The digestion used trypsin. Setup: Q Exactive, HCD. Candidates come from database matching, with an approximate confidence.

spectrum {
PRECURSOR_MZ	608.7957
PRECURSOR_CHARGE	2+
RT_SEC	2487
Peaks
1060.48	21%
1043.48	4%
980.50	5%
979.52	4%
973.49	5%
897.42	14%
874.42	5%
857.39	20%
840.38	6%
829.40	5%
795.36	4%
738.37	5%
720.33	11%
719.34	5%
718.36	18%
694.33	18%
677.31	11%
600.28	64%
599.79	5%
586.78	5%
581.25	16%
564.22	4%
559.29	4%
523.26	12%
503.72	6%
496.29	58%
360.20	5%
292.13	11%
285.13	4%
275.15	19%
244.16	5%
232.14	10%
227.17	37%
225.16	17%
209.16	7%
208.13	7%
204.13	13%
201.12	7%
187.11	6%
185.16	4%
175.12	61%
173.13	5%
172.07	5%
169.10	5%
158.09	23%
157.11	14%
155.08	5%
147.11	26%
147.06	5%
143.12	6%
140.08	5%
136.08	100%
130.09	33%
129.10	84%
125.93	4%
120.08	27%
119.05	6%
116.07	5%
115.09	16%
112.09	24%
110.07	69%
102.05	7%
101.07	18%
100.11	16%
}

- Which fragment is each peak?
  175.12 y(1) +R; 232.14 y(2) +G; 360.20 y(3) +Q; 523.26 y(4) +Y; 897.42 y(8); 1060.48 y(9) +Y; 581.25 b(5); 694.33 b(6) +I; 857.39 b(7) +Y; 157.11 y(1)-H2O; 158.09 y(1)-NH3; 564.22 b(5)-NH3; 829.40 a(7); 599.79 precursor-H2O^2+; 600.28 precursor-NH3^2+; 101.07 imm. Q; 112.09 imm. R-NH3; 136.08 imm. Y

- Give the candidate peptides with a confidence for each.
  {"RYGTCIYQGR": "99%"}

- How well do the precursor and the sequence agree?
  Compared with the calculated m/z (608.7982), the error amounts to -4.1 ppm.

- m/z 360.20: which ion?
  The ion y(3) accounts for m/z 360.20: the last 3 residues (QGR), charge 1+.

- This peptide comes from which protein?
  Neutrophil defensin 3 (DEFA3, P59666, Homo sapiens), residues 79 to 88 (other genes whose proteins hold it: 1).